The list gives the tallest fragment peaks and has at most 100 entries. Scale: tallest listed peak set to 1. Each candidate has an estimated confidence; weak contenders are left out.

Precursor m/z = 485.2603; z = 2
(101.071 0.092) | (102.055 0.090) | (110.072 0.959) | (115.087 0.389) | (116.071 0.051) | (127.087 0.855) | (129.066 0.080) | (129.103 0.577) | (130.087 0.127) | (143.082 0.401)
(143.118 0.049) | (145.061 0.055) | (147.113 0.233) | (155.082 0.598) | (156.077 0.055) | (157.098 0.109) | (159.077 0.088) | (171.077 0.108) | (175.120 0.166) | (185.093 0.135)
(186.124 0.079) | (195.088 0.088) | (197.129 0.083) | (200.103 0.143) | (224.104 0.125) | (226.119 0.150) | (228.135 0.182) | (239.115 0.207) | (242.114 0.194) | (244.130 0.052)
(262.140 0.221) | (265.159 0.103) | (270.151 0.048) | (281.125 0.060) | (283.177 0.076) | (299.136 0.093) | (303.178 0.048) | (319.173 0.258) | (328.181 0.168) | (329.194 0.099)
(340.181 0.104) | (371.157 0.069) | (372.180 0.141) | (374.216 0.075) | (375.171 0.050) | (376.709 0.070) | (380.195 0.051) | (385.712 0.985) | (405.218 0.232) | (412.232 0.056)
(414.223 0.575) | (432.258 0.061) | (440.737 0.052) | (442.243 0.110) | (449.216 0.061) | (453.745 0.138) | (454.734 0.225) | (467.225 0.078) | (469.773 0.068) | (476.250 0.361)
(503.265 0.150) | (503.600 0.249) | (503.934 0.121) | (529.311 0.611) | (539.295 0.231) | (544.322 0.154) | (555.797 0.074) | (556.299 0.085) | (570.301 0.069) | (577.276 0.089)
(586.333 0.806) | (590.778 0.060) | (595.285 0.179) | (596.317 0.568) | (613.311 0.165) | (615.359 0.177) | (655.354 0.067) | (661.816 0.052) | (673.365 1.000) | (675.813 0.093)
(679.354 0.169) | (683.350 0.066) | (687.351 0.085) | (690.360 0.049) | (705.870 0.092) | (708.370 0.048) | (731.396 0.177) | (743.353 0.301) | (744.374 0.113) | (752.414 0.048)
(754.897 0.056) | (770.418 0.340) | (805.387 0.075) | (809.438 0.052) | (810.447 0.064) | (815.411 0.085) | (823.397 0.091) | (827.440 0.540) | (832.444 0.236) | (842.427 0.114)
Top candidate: AAGPSGPIGSR (99%)
Calculated mass: 968.5039 Da | Bond coverage: 9 of 10 | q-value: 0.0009 | Cleavage: one end was not made by the enzyme
Peak identities:
y(7): 673.365
y(8)^2+: 385.712
y(6): 586.333
y(5): 529.311
y(9)^2+: 414.223
y(9): 827.440
b(2): 143.082
a(2): 115.087
y(8): 770.418
y(3): 319.173
y(9)-H2O^2+: 405.218
GPS internal: 242.114
y(7)-H2O^2+: 328.181
y(1): 175.120
AGP internal: 226.119
b(3): 200.103
GPS-H2O internal: 224.104
y(5)^2+: 265.159
GPSG internal: 299.136
y(8)-H2O^2+: 376.709
y(7)-H2O: 655.354
y(4): 432.258
y(10)-H2O^2+: 440.737
b(9)-H2O: 690.360
b(9): 708.370
y(8)-H2O: 752.414

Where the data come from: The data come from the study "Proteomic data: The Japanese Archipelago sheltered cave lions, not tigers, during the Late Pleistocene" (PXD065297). Modern bone powder (20 mg) incubated in 50 mM ammonium bicarbonate at 65 °C, BCA-quantified, 20 µg digested overnight with trypsin, C18 StageTip cleanup; nanoLC C18 15 cm column, 77-min gradient, Orbitrap DDA. Recorded for this sample: organism: Panthera tigris; material: bone; setting: modern museum specimen; extract: ammonium bicarbonate extraction, trypsin digestion. Proteins were proteolysed with trypsin. Note that the data were acquired on Orbitrap Exploris 480 with HCD fragmentation.